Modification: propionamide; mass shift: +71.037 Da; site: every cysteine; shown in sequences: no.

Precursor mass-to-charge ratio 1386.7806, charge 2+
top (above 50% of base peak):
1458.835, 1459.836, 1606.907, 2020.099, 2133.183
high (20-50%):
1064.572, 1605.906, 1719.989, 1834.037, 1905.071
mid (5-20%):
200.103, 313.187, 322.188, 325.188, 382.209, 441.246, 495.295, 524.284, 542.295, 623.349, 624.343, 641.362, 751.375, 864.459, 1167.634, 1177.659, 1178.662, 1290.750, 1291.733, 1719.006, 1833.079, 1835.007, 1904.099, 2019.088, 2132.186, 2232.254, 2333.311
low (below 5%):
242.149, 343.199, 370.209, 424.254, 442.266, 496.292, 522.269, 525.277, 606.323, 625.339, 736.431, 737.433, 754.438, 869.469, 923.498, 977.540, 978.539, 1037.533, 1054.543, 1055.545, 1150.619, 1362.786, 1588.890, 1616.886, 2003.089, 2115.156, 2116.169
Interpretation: AQIQTVIDANIFPALISILQTAEFR [99%]
Elemental formula: C127H206N32O37
Calculated mass: 2771.5222 Da
Explained intensity: 61%
Bond coverage: 18 of 24
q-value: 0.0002
From protein: Importin subunit alpha-5 (KPNA1, P52294)
Residues: 371-395
Precursor neutral mass: 2771.547 Da
Order not fixed by the main ion series: A1-Q2, A9-N10, P13-A14, Q20-T21, A22-E23, F24-R25
Annotation:
m/z 322.188: y2
m/z 522.269: y4
m/z 751.375: y6
m/z 864.459: y7
m/z 977.540: y8
m/z 1064.572: y9
m/z 1177.659: y10
m/z 1290.750: y11
m/z 1458.835: y13
m/z 1605.906: y14
m/z 1719.006: y15
m/z 2019.088: y18
m/z 2132.186: y19
m/z 200.103: b2
m/z 313.187: b3
m/z 441.246: b4
m/z 542.295: b5
m/z 641.362: b6
m/z 754.438: b7
m/z 869.469: b8
m/z 1054.543: b10
m/z 1167.634: b11
m/z 1588.890: y14-NH3
m/z 2115.156: y19-NH3
m/z 524.284: b5-H2O
m/z 623.349: b6-H2O
m/z 624.343: b6-NH3
m/z 736.431: b7-H2O
m/z 923.498: b9-NH3
m/z 1037.533: b10-NH3
m/z 1150.619: b11-NH3
m/z 2133.183: b20-NH3
m/z 242.149: internal QI
m/z 325.188: internal IQT-H2O
m/z 343.199: internal IQT
m/z 370.209: internal QIQ
m/z 442.266: internal IQTV
m/z 978.539: y8 13C
m/z 1055.545: b10 13C
m/z 1178.662: y10 13C
m/z 1459.836: y13 13C
m/z 2116.169: y19-NH3 13C

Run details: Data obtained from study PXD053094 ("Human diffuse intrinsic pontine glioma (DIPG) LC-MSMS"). The sample was taken from Homo sapiens. Sample details: material: anti-Flag immunoprecipitate from whole-cell lysate; extract: Flag affinity pull-down, SDS-PAGE gel bands. Enzyme: trypsin. MS instrument: Q Exactive HF | fragmentation: HCD.